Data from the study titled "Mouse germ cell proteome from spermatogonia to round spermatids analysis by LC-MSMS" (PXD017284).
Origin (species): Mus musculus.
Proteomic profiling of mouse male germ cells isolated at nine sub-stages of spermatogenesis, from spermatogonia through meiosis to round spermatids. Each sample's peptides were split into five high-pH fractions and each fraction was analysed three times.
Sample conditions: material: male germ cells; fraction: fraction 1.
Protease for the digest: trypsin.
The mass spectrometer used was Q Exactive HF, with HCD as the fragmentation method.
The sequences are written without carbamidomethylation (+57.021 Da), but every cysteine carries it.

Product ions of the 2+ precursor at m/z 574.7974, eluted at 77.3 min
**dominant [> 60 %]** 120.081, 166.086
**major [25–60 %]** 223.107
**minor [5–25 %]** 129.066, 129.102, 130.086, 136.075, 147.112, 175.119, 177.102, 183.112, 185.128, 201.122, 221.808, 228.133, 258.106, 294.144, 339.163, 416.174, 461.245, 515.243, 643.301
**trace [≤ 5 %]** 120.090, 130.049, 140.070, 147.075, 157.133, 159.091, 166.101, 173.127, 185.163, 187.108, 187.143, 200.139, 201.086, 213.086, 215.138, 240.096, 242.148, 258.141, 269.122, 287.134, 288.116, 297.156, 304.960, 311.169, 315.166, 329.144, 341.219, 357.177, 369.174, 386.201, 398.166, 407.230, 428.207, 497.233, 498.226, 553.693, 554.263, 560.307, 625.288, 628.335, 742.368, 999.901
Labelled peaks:
166.086: y1+ +F
223.107: y2+ +G
294.144: y3+ +A
407.230: y4+ +I
129.066: b2+ +GA
228.133: b3+ +V
315.166: b4+ +S
386.201: b5+ +A
515.243: b6+ +E
643.301: b7+ +Q
742.368: b8+ +V
297.156: b4-H2O+
497.233: b6-H2O+
625.288: b7-H2O+
200.139: a3+
157.133: int(IA-CO)
185.128: int(IA)
187.108: int(VS)
201.086: int(AE)
240.096: int(EQ-H2O)
242.148: int(IAG)
258.106: int(EQ)
258.141: int(AVS)
288.116: int(SAE)
329.144: int(AEQ)
339.163: int(EQV-H2O)
341.219: int(QVI)
357.177: int(EQV)
416.174: int(SAEQ)
120.081: immonium F
Peptide matches:
#1 GAVSAEQVIAGF, probability 99%
Calculated monoisotopic mass: 1147.5873 Da
Precursor mass error: -6.2 ppm
Explained intensity: 70%
Taxon: Mus musculus
Precursor neutral mass: 1147.580 Da
Specificity: one end was not made by the enzyme
Order not shown by the fragments: G1-A2